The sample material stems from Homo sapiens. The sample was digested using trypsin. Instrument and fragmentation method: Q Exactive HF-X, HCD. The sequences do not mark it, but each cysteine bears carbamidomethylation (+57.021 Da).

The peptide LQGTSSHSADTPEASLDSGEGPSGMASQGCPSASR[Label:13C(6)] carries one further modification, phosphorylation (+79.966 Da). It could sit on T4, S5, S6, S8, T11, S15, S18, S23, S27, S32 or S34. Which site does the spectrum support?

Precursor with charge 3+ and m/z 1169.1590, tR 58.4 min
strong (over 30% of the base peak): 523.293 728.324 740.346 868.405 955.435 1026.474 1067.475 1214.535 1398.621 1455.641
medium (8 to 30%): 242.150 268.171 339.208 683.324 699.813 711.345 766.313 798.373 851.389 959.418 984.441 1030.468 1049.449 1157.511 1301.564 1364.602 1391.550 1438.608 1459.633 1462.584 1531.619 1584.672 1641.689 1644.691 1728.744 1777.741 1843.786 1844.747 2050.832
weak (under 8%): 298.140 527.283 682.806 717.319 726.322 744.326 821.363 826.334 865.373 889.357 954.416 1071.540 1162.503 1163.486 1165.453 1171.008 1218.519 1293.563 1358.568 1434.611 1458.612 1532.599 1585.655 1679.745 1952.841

For b8 at 798.373 and b10 at 984.441, T11 gives a match and placement on S8 gives none. The modification must be on T11, not on S15, to fit y24(2+) at 1171.008, b13 at 1391.550 and b14 at 1462.584. b7 at 711.345, b8 at 798.373 and b10 at 984.441 will fit T11 but will not fit S6. Site assignment: T11 (LQGTSSHSADT[Phospho]PEASLDSGEGPSGMASQGCPSASR[Label:13C(6)]).

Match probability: 0.98
Annotation: y2 (268.171), y3 (339.208), y5 (523.293), y6 (683.324), y7 (740.346), y8 (868.405), y9 (955.435), y10 (1026.474), y11 (1157.511), y12 (1214.535), y13 (1301.564), y14 (1398.621), y14(2+) (699.813), y15 (1455.641), y15(2+) (728.324), y16 (1584.672), y17(2+) (821.363), y18 (1728.744), y24(2+) (1171.008), b2 (242.150), b7 (711.345), b8 (798.373), b10 (984.441), b11 (1165.453), b13 (1391.550), b14 (1462.584), b17 (1777.741), b20 (2050.832), y15-NH3 (1438.608), y22-NH3(2+) (1049.449), y24-NH3(2+) (1162.503), b11-H3PO4 (1067.475), b13-H3PO4 (1293.563), b14-H3PO4 (1364.602), b14-H3PO4(2+) (682.806), b15-H2O (1531.619), b15-NH3 (1532.599), b15-H3PO4(2+) (726.322), b15-H2O(2+) (766.313), b16-H2O (1644.691), b17-H3PO4 (1679.745), b20-H3PO4 (1952.841), precursor-NH3(3+) (1163.486), internal-PEA (298.140)